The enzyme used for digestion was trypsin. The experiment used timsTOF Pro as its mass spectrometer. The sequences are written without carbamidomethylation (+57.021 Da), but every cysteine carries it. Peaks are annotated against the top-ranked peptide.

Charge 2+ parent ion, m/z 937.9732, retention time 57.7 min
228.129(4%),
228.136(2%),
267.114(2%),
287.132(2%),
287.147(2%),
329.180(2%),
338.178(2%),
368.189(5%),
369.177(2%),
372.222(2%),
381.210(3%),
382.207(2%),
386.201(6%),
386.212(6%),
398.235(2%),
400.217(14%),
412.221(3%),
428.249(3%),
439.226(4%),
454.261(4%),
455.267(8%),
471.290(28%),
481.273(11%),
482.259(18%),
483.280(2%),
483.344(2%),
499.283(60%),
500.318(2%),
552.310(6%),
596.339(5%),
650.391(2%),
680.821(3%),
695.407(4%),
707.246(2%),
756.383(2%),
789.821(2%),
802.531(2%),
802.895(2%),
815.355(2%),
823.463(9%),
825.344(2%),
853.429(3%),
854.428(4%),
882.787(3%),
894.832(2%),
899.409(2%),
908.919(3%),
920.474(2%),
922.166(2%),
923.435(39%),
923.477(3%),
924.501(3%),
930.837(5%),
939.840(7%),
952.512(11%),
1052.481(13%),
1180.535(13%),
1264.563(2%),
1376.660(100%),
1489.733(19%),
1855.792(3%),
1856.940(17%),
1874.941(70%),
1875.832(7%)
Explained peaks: 338.178 = y2, 439.226 = y3, 552.310 = y4, 923.435 = y7, 1052.481 = y8, 1180.535 = y9, 1376.660 = y11, 1489.733 = y12, 386.201 = b4, 499.283 = b5, 596.339 = b6, 695.407 = b7, 823.463 = b8, 952.512 = b9, 368.189 = b4-H2O, 369.177 = b4-NH3, 481.273 = b5-H2O, 482.259 = b5-NH3, 471.290 = a5, 1874.941 = prec, 287.132 = int ATN, 329.180 = int TNL, 400.217 = int ATNL
Ranking:
#1 VATNLPVQEPNCLTYR	99%
Elemental formula: C81H131N23O26S; Mass error: -2.0 ppm; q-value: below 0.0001; Order taken from the database: V1-N4, P10-C12, Y15-R16